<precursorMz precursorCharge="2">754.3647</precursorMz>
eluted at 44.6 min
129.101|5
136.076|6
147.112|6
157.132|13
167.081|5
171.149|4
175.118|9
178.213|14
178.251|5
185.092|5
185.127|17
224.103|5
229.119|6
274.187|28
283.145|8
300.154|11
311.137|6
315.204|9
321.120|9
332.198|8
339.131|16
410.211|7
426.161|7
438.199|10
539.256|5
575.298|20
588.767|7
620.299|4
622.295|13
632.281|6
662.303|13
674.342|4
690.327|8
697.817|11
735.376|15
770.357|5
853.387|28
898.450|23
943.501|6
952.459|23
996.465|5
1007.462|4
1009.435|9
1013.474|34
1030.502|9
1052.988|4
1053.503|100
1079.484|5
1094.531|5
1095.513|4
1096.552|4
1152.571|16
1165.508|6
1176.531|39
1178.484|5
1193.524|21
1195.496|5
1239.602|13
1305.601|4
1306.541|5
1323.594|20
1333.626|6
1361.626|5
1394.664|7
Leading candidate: no peptide assigned
Observed mass: 1506.715 Da

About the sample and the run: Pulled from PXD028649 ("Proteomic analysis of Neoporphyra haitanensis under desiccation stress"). The sample is from Pyropia haitanensis. Conditions of this sample: material: thalli; treatment: hydrated (control). Protein digestion was performed with trypsin. Precursors were fragmented using HCD; instrument: Orbitrap Fusion Lumos.